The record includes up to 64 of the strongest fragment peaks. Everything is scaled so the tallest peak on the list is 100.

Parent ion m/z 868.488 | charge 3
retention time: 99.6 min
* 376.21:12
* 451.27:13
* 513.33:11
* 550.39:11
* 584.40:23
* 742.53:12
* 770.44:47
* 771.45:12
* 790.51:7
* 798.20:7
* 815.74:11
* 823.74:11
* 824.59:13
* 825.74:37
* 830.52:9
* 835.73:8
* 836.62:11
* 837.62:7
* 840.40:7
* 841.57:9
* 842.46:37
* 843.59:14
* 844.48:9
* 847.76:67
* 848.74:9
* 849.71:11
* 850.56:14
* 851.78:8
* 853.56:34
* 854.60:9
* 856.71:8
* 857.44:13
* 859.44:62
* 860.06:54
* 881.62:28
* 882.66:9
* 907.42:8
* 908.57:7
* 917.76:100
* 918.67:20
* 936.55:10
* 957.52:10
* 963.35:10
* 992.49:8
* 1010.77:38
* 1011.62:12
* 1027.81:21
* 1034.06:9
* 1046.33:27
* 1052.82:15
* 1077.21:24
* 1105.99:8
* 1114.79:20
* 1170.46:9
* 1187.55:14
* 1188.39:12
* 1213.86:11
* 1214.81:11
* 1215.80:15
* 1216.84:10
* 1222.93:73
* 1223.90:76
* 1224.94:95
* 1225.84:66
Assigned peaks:
- y10++, 917.76
- b4, 770.44
- y11++, 1010.77
- y4, 842.46
- y8++, 825.74
- b10++, 881.62
- y12++, 1046.33
- b13++, 1077.21
- b3, 584.40
- b12++, 1027.81
- y13++, 1114.79
- y4 isotope, 843.59
- y1, 451.27
- b1, 376.21
- b4 isotope, 771.45
- y2, 550.39
- b2, 513.33
- y5, 957.52
- b6-H2O, 936.55
- b11++, 963.35
Best hit: (tmtpro)-AHAWPSPYK(tmtpro)DYEVK(tmtpro) - 99%
Theoretical neutral mass: 2602.4365 Da
Bonds covered: 10 of 13
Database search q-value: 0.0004
Organism: Homo sapiens
Neutral mass: 2602.442 Da
Order not fixed by the main ion series: P5-S6, P7-K9

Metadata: organism=Homo sapiens. Proximity labeling screen to identify signaling partners of the G protein alpha subunit Galphaq in HEK293A cells using TurboID fused to wild-type or constitutively active (Q209L) Galphaq, with a plasma membrane-targeted TurboID-CaaX as a non-specific control, each in triplicate. Biotinylated proteins were captured by streptavidin and quantified by TMT10plex multiplexed LC-MS/MS. The sample: strain: HEK293A; material: cells; extract: streptavidin pulldown of biotinylated proteins; multiplexed conditions: Galphaq(Q209L)-TurboID, Galphaq(wild type)-TurboID, TurboID-CaaX control. Protease used: trypsin. The spectra come from Orbitrap Fusion, and fragmentation was by CID. Fragments were measured at unit resolution, so match them within 0.5 m/z.